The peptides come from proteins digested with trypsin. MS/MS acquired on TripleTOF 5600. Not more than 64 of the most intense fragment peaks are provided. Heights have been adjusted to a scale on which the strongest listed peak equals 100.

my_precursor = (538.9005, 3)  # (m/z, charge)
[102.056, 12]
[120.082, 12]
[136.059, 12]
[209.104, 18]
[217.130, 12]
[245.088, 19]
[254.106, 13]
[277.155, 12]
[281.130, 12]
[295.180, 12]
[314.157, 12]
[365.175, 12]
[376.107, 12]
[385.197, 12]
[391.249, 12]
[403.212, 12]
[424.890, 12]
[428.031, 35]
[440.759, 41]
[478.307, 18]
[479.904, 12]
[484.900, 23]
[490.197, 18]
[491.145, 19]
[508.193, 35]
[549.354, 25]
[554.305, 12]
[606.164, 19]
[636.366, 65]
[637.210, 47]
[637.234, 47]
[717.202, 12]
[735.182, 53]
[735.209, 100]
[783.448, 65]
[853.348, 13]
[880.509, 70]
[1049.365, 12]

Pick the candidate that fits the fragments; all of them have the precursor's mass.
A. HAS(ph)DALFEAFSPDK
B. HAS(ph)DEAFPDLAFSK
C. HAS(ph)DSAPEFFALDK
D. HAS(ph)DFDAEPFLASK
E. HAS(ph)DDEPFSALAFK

Choice E, HAS(ph)DDEPFSALAFK.

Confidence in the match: near certain
Marked peaks:
735.209  b6
880.509  y8
636.366  y6
783.448  y7
637.234  b6-98
440.759  y8^2
508.193  b5-98
549.354  y5
606.164  b5
478.307  y4
209.104  b2
102.056  immonium E
120.082  immonium F
277.155  y2-17
376.107  b3
717.202  b6-18